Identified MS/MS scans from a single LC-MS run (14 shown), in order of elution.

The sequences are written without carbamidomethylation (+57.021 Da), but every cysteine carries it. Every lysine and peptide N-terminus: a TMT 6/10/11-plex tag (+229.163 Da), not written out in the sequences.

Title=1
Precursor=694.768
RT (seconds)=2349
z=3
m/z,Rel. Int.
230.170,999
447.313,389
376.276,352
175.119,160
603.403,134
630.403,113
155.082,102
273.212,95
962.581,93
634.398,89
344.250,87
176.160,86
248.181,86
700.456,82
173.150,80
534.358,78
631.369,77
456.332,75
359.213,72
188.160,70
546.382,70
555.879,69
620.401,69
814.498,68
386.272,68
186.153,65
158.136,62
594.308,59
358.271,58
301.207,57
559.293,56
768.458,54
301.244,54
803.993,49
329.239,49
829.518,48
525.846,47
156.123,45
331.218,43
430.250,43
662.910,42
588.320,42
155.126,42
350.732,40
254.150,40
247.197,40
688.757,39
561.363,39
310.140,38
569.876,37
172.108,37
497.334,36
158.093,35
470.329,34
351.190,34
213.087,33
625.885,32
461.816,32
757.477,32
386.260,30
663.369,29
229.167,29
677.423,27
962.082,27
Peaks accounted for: 376.28 (y1 +K); 447.31 (y2 +A); 546.38 (y3 +V); 603.40 (y4 +G); 700.46 (y5 +P); 350.73 (y5(2+)); 757.48 (y6 +G); 814.50 (y7 +G); 386.27 (b1 +R); 470.33 (b4(2+) +KPV); 534.36 (b6(2+) +AG); 569.88 (b7(2+) +A); 634.40 (b8(2+) +E); 662.91 (b9(2+) +G); 768.46 (b12(2+) +GPG); 461.82 (b4-NH3(2+)); 497.33 (b5-NH3(2+)); 525.85 (b6-NH3(2+)); 561.36 (b7-NH3(2+)); 625.89 (b8-NH3(2+)); 688.76 (parent-NH3(3+)); 254.15 (int(PGV)); 230.17 (intact tag)
Call: RKPVAGAEGGPGVAK isolated at M+1 (high)

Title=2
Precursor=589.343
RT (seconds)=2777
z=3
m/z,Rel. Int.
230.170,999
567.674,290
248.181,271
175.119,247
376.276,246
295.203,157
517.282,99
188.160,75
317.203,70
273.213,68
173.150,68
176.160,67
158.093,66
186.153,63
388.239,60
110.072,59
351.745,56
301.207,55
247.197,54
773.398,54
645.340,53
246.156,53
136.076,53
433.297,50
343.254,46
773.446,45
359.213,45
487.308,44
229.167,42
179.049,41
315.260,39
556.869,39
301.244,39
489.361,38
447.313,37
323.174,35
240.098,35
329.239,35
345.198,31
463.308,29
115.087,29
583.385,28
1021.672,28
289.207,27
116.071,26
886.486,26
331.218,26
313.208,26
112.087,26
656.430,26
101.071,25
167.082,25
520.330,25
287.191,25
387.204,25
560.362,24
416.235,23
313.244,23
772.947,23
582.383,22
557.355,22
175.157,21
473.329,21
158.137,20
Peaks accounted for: 175.12 (y1 +R); 317.20 (b1 +S); 388.24 (b2 +A); 517.28 (b3 +E); 645.34 (b4 +Q); 773.40 (b5 +Q); 886.49 (b6 +L); 158.09 (y1-NH3); 289.21 (a1); 567.67 (parent-CH4SO(3+)); 101.07 (imm(Q)); 112.09 (imm(R-NH3)); 230.17 (intact tag)
Call: SAEQQLVTM[Oxidation]KR isolated at M+1 (high)

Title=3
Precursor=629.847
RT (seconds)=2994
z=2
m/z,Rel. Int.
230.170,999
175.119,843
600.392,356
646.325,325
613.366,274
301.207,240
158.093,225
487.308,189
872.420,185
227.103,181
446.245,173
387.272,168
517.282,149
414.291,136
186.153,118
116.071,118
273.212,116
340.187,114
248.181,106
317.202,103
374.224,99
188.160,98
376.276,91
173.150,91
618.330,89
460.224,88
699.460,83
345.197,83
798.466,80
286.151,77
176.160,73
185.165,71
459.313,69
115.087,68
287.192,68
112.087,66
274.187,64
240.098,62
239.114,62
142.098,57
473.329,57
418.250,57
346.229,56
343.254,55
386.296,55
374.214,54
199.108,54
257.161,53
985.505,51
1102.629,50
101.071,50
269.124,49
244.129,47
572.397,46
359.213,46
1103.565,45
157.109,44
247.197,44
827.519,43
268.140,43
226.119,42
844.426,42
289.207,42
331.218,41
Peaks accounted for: 175.12 (y1 +R); 274.19 (y2 +V); 387.27 (y3 +L); 613.37 (y5 +PE); 317.20 (b1 +S); 446.25 (b2 +E); 517.28 (b3 +A); 646.33 (b4 +E); 872.42 (b6 +PE); 985.51 (b7 +L); 157.11 (y1-H2O); 158.09 (y1-NH3); 257.16 (y2-NH3); 289.21 (a1); 418.25 (a2); 618.33 (a4); 844.43 (a6); 340.19 (int(PEL)); 112.09 (imm(R-NH3)); 230.17 (intact tag)
Call: SEAEPELVR (high)

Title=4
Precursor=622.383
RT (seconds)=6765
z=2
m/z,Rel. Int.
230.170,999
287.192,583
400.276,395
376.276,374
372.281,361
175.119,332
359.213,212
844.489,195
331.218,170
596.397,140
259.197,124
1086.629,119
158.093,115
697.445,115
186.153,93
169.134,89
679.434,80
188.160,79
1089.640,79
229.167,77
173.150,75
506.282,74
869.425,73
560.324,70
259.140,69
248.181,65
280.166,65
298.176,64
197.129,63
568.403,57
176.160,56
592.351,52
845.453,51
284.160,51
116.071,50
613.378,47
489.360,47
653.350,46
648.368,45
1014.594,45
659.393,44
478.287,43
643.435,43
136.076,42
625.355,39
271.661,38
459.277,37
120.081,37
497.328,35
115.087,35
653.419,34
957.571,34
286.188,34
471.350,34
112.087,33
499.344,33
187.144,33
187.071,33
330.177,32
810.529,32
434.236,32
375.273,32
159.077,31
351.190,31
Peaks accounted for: 175.12 (y1 +R); 434.24 (y4 +SAT); 648.37 (y6 +TL); 844.49 (y8 +PV); 957.57 (y9 +L); 287.19 (b1 +G); 400.28 (b2 +L); 497.33 (b3 +P); 596.40 (b4 +V); 697.45 (b5 +T); 810.53 (b6 +L); 158.09 (y1-NH3); 259.14 (y2-NH3); 330.18 (y3-NH3); 679.43 (b5-H2O); 259.20 (a1); 372.28 (a2); 568.40 (a4); 613.38 (parent-H2O(2+)); 159.08 (int(SA)); 169.13 (int(PV-CO)); 197.13 (int(PV)); 280.17 (int(PVT-H2O)); 298.18 (int(PVT)); 112.09 (imm(R-NH3)); 230.17 (intact tag)
Call: GLPVTLSATR (high)

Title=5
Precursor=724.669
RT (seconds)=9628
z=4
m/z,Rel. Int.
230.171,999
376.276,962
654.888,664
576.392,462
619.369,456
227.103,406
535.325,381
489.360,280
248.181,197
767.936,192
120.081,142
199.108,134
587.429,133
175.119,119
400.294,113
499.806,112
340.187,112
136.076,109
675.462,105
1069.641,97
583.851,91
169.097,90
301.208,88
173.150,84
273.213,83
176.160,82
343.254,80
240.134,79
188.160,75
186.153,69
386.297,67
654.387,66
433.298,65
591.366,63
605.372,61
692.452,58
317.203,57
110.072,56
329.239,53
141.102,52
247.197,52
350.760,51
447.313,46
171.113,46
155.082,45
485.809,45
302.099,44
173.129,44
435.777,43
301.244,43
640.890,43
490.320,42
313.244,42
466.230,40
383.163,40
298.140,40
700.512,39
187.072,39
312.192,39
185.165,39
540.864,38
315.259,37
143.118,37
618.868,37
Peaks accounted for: 376.28 (y1 +K); 489.36 (y2 +I); 576.39 (y3 +S); 675.46 (y4 +V); 587.43 (b1 +K); 435.78 (b4(2+) +PGE); 499.81 (b6(2+) +GA); 1069.64 (b7 +A); 535.33 (b7(2+)); 583.85 (b8(2+) +P); 619.37 (b9(2+) +A); 654.89 (b10(2+) +A); 767.94 (b12(2+) +PE); 141.10 (int(AP-CO)); 143.12 (int(VA-CO)); 155.08 (int(PG)); 169.10 (int(AP)); 171.11 (int(VA)); 187.07 (int(GE)); 199.11 (int(PE-CO)); 227.10 (int(PE)); 240.13 (int(AAP)); 298.14 (int(APE)); 302.10 (int(ADD)); 340.19 (int(PEI)); 466.23 (int(PAAPE)); 230.17 (intact tag)
Call: KPGEGAAPAAPEIVADDATVSIK isolated at M+1 (high)

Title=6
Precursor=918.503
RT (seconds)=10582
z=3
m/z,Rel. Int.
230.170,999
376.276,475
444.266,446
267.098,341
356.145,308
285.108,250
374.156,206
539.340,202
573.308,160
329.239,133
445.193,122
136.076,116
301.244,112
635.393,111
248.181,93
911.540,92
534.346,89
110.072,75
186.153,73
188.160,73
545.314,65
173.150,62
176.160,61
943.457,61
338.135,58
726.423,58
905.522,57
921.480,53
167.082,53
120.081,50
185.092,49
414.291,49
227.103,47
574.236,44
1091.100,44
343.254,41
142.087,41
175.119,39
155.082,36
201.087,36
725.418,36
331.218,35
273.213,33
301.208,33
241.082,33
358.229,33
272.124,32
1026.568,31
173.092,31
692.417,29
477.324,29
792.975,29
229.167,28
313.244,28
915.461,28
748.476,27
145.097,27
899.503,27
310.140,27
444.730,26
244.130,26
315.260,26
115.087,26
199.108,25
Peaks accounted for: 376.28 (y1 +K); 477.32 (y2 +T); 534.35 (y3 +G); 635.39 (y4 +T); 748.48 (y5 +L); 911.54 (y6 +Y); 1026.57 (y7 +D); 692.42 (y8(2+) +K); 905.52 (y12(2+)); 329.24 (b1 +V); 444.27 (b2 +D); 573.31 (b3 +E); 943.46 (b7); 921.48 (b13(2+)); 301.24 (a1); 545.31 (a3); 915.46 (a7); 338.14 (int(EPE-H2O)); 356.15 (int(EPE)); 899.50 (int(PESLKD)); 136.08 (imm(Y)); 230.17 (intact tag)
Call: VDEPSGEPESLKDYLTGTK isolated at M+1 (high)

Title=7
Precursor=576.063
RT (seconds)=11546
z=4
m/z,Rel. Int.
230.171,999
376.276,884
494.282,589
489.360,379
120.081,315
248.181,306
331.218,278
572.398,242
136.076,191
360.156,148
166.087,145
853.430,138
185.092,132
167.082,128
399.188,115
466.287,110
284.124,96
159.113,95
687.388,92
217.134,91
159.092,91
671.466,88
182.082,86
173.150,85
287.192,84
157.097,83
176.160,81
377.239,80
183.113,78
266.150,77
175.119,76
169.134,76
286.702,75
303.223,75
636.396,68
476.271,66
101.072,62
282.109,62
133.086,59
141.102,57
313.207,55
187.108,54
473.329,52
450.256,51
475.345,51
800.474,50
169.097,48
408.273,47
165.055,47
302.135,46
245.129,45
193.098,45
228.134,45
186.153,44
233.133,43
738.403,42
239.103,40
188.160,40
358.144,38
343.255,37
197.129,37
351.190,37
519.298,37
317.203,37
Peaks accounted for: 376.28 (y1 +K); 489.36 (y2 +L); 636.40 (y3 +M[Oxidation]); 331.22 (b1 +T); 494.28 (b2 +Y); 738.40 (b4 +PF); 853.43 (b5 +D); 572.40 (y3-CH4SO); 671.47 (y4-CH4SO); 476.27 (b2-H2O); 303.22 (a1); 466.29 (a2); 284.12 (int(SVD-H2O)); 302.14 (int(SVD)); 360.16 (int(PFD)); 399.19 (int(DPSV)); 101.07 (imm(Q)); 120.08 (imm(F)); 136.08 (imm(Y)); 230.17 (intact tag)
Call: TYPFDPSVDSVQVM[Oxidation]LK isolated at M+1 (fairly high)

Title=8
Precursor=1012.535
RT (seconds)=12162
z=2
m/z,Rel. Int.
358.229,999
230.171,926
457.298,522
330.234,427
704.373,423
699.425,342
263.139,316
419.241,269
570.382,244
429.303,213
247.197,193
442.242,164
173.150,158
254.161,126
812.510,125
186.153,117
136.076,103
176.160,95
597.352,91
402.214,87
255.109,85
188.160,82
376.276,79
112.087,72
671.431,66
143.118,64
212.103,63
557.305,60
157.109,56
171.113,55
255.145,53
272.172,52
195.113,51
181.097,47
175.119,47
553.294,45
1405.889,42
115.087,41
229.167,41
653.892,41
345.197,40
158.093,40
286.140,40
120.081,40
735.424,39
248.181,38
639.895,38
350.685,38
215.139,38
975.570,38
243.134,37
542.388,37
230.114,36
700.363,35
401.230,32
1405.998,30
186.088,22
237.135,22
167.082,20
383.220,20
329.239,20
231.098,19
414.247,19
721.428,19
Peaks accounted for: 263.14 (y2 +PF); 419.24 (y3 +R); 704.37 (y6 +GLD); 358.23 (b1 +Q); 457.30 (b2 +V); 570.38 (b3 +I); 699.43 (b4 +E); 812.51 (b5 +L); 975.57 (b6 +Y); 401.23 (y3-H2O); 402.21 (y3-NH3); 330.23 (a1); 429.30 (a2); 542.39 (a3); 671.43 (a4); 143.12 (int(GL-CO)); 171.11 (int(GL)); 215.14 (int(IE-CO)); 231.10 (int(TE)); 243.13 (int(IE)); 254.16 (int(RP)); 286.14 (int(DGL)); 442.24 (int(GLDR)); 112.09 (imm(R-NH3)); 120.08 (imm(F)); 136.08 (imm(Y)); 230.17 (intact tag)
Call: QVIELYTEDGLDRPF (high)

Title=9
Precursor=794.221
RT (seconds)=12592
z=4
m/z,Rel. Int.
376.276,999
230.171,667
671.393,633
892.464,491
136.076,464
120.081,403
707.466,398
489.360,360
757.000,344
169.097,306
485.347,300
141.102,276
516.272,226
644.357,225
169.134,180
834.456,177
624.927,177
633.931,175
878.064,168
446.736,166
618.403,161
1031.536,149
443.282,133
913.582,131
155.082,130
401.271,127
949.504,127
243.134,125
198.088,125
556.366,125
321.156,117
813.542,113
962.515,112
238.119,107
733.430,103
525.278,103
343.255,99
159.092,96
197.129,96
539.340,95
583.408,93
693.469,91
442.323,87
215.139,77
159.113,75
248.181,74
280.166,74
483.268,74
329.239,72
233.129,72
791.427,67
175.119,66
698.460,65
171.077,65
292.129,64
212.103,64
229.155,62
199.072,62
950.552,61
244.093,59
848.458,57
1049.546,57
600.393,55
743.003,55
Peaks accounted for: 175.12 (y1 +R); 483.27 (y5); 892.46 (y10); 446.74 (y10(2+)); 343.26 (b1 +L); 442.32 (b2 +V); 485.35 (b5(2+) +IGK); 583.41 (b7(2+) +PV); 633.93 (b8(2+) +T); 707.47 (b9(2+) +F); 757.00 (b10(2+) +V); 813.54 (b11(2+) +I); 878.06 (b12(2+) +E); 913.58 (b13(2+) +A); 624.93 (b8-H2O(2+)); 698.46 (b9-H2O(2+)); 212.10 (int(PGG)); 120.08 (imm(F)); 230.17 (intact tag)
Call: LVIGKPVTFVIEAPASTVPGGPTGGPPR isolated at M+1 (fairly high)

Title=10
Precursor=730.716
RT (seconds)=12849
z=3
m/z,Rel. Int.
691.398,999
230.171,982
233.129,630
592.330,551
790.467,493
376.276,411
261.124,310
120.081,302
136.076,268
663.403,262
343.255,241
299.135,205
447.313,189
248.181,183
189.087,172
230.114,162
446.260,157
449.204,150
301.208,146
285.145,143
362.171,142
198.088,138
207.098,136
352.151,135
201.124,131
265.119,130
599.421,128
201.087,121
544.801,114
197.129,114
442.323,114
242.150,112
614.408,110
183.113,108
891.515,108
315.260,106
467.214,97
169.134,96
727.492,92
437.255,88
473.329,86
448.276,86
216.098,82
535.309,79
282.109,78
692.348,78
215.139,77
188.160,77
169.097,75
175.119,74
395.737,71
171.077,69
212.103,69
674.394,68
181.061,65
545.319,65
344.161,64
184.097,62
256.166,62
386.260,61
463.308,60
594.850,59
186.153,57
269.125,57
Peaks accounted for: 207.10 (y2 +TS); 467.21 (y4 +PY); 301.21 (b1 +A); 448.28 (b2 +F); 535.31 (b3 +S); 592.33 (b4 +G); 691.40 (b5 +V); 790.47 (b6 +V); 891.52 (b7 +T); 189.09 (y2-H2O); 352.15 (y3-H2O); 449.20 (y4-H2O); 663.40 (a5); 198.09 (int(TGG-H2O)); 216.10 (int(TGG)); 256.17 (int(GVV)); 344.16 (int(PYT-H2O)); 362.17 (int(PYT)); 120.08 (imm(F)); 136.08 (imm(Y)); 230.17 (intact tag)
Call: AFSGVVTQSALTGGAFPYTS (fairly high)

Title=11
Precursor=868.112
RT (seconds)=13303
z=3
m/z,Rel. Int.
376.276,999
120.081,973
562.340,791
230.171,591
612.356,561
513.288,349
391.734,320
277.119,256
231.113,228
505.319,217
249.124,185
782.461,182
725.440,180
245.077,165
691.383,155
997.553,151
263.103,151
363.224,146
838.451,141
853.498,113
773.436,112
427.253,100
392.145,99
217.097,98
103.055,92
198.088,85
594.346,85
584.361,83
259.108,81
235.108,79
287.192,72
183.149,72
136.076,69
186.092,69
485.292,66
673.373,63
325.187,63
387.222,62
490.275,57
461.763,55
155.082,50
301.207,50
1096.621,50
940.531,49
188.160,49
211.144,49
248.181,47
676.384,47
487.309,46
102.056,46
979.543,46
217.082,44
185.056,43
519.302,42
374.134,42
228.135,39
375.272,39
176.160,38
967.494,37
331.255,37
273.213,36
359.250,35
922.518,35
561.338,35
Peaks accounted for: 376.28 (y1 +K); 505.32 (y2 +E); 562.34 (y3 +G); 691.38 (y4 +E); 838.45 (y5 +F); 967.49 (y6 +E); 287.19 (b1 +G); 513.29 (b3 +PE); 612.36 (b4 +V); 725.44 (b5 +L); 782.46 (b6 +G); 853.50 (b7 +A); 940.53 (b8 +S); 997.55 (b9 +G); 1096.62 (b10 +V); 359.25 (y1-NH3); 487.31 (y2-H2O); 673.37 (y4-H2O); 594.35 (b4-H2O); 922.52 (b8-H2O); 979.54 (b9-H2O); 485.29 (a3); 584.36 (a4); 217.08 (int(DE-CO)); 235.11 (int(FD-CO)); 245.08 (int(DE)); 249.12 (int(EF-CO)); 259.11 (int(EF-H2O)); 263.10 (int(FD)); 277.12 (int(EF)); 374.13 (int(FDE-H2O)); 392.15 (int(FDE)); 102.06 (imm(E)); 120.08 (imm(F)); 230.17 (intact tag)
Call: GPEVLGASGVFDEFEFEGEK isolated at M+1 (high)

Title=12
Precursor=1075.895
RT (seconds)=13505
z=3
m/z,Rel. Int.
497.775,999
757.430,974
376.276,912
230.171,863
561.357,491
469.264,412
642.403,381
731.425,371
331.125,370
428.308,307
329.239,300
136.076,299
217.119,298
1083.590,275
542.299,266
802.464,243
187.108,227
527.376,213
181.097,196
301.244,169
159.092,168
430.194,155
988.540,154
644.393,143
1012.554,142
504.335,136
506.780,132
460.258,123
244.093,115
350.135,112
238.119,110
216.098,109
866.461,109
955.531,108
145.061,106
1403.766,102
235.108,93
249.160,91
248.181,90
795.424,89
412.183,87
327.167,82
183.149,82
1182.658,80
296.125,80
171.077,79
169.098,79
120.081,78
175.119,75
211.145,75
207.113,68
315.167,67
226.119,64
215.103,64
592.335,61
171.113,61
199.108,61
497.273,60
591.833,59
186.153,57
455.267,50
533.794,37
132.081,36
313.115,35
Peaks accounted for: 376.28 (y1 +K); 504.34 (y2 +Q); 561.36 (y3 +G); 795.42 (y5 +SM[Oxidation]); 866.46 (y6 +A); 329.24 (b1 +V); 428.31 (b2 +V); 527.38 (b3 +V); 642.40 (b4 +D); 757.43 (b5 +D); 955.53 (b7 +PT); 1012.55 (b8 +G); 1083.59 (b9 +A); 1182.66 (b10 +V); 644.39 (y4-CH4SO); 731.43 (y5-CH4SO); 802.46 (y6-CH4SO); 988.54 (y7-CH4SO); 301.24 (a1); 145.06 (int(SG)); 169.10 (int(VS-H2O)); 171.11 (int(AV)); 181.10 (int(PT-H2O)); 187.11 (int(VS)); 199.11 (int(PT)); 207.11 (int(YA-CO)); 215.10 (int(VD)); 216.10 (int(SGA)); 235.11 (int(YA)); 244.09 (int(GAD)); 315.17 (int(GAVS)); 327.17 (int(PTGA)); 331.13 (int(SGAD)); 350.14 (int(YAD)); 136.08 (imm(Y)); 159.09 (imm(W)); 230.17 (intact tag)
Call: VVVDDPTGAVSGADVIYADVWASM[Oxidation]GQK isolated at M+1 (high)

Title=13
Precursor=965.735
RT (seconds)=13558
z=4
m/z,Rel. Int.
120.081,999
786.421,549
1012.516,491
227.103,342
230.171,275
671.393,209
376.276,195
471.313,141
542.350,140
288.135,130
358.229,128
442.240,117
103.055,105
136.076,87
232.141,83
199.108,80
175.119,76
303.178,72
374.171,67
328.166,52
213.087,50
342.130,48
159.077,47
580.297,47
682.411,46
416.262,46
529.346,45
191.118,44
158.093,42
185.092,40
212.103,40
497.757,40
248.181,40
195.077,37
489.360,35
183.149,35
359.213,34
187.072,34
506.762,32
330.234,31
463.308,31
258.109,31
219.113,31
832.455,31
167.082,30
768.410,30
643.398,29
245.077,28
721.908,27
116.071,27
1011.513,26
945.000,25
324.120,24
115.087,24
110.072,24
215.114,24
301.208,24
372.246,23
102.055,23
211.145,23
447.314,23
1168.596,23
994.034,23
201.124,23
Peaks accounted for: 175.12 (y1 +R); 232.14 (y2 +G); 303.18 (y3 +A); 416.26 (y4 +L); 529.35 (y5 +L); 832.46 (y8 +SSE); 358.23 (b1 +Q); 471.31 (b2 +L); 542.35 (b3 +A); 671.39 (b4 +E); 786.42 (b5 +D); 1012.52 (b7 +PE); 158.09 (y1-NH3); 215.11 (y2-NH3); 768.41 (b5-H2O); 330.23 (a1); 643.40 (a4); 159.08 (int(AS)); 185.09 (int(DP-CO)); 187.07 (int(GE)); 191.12 (int(FA-CO)); 199.11 (int(PE-CO)); 201.12 (int(LS)); 213.09 (int(DP)); 219.11 (int(FA)); 227.10 (int(PE)); 245.08 (int(ED)); 258.11 (int(AGE)); 324.12 (int(EDP-H2O)); 342.13 (int(EDP)); 374.17 (int(PEF)); 102.06 (imm(E)); 120.08 (imm(F)); 136.08 (imm(Y)); 230.17 (intact tag)
Call: QLAEDPEFASAAGEYVDEM[Oxidation]KEELSSELLAGR isolated at M+1 (fairly high)

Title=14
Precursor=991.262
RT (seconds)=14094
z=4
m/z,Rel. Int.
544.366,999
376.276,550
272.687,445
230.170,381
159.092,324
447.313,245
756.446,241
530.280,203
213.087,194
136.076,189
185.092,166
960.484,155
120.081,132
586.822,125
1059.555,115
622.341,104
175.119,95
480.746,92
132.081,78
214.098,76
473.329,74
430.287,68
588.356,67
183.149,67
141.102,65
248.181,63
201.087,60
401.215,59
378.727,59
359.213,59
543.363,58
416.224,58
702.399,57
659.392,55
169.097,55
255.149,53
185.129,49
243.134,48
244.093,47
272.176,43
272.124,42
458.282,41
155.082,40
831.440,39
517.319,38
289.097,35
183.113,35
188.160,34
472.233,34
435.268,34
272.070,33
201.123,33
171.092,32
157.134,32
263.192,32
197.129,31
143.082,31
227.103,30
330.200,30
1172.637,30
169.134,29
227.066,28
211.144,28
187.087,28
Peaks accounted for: 376.28 (y1 +K); 447.31 (y2 +A); 544.37 (y3 +P); 272.69 (y3(2+)); 659.39 (y4 +D); 330.20 (y4(2+)); 756.45 (y5 +P); 378.73 (y5(2+)); 435.27 (y6(2+) +L); 430.29 (b2 +SL); 517.32 (b3 +S); 588.36 (b4 +A); 702.40 (b5 +N); 831.44 (b6 +E); 960.48 (b7 +E); 1059.56 (b8 +V); 1172.64 (b9 +I); 141.10 (int(PA-CO)); 143.08 (int(AA)); 157.13 (int(IA-CO)); 169.10 (int(PA)); 183.11 (int(LS-H2O)); 183.15 (int(LP-CO)); 185.09 (int(PD-CO)); 185.13 (int(IA)); 201.09 (int(AE)); 201.12 (int(LS)); 211.14 (int(LP)); 213.09 (int(PD)); 243.13 (int(EL)); 244.09 (int(NE)); 272.12 (int(AAE)); 289.10 (int(CQ)); 136.08 (imm(Y)); 159.09 (imm(W)); 230.17 (intact tag)
Call: SLSANEEVIAAELIECQGGAQDIGGYWLPDPAK isolated at M+2 (fairly high)

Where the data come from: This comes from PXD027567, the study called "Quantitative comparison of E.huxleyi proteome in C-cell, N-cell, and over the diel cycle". The sample under study is from Emiliania huxleyi. Cells sonicated in SDS buffer, FASP/on-filter tryptic digest, TMT labelling, C18 desalting; nanoLC (EASY-nLC 1000, C18, 4 h gradient) on Q Exactive HF. Proteins were subjected to digestion with trypsin. Fragmentation by HCD; spectra measured on Q Exactive HF.